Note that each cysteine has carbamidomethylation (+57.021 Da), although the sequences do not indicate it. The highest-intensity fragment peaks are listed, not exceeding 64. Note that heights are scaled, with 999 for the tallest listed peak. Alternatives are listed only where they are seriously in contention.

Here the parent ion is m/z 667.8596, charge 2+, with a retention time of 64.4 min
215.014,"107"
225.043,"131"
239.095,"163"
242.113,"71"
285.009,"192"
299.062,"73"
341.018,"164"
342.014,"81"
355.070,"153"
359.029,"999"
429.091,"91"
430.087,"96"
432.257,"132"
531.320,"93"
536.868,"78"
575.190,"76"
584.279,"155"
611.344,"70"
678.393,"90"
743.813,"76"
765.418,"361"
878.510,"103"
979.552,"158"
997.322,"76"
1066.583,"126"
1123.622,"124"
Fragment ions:
y3 +GK(lac)R 432.257
y4 +V 531.320
y5 +F 678.393
y6 +S 765.418
y7 +L 878.510
y8 +T 979.552
y9 +S 1066.583
y10 +G 1123.622
int PGS 242.113
Interpretation: GGPGSTLSFVGK(lac)R 90%
Modified residues: lactylation on K12; Formula: C58H95N17O19; Matched intensity: 31%; Source protein: Telomerase RNA component interacting RNase (TRIR, Q9BQ61); Taxon: Homo sapiens; Precursor neutral mass: 1333.705 Da

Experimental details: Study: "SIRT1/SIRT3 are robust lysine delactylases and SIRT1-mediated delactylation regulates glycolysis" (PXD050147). Biological source: Homo sapiens. HepG2 cell lysates were digested in solution with trypsin. Peptides were enriched with pan anti-Kla or pan anti-Kac antibody beads in NETN buffer, eluted with 0.1% TFA, and analysed label-free on a Q Exactive HF. The digest was prepared with trypsin. Spectra from Q Exactive HF, fragmentation method HCD.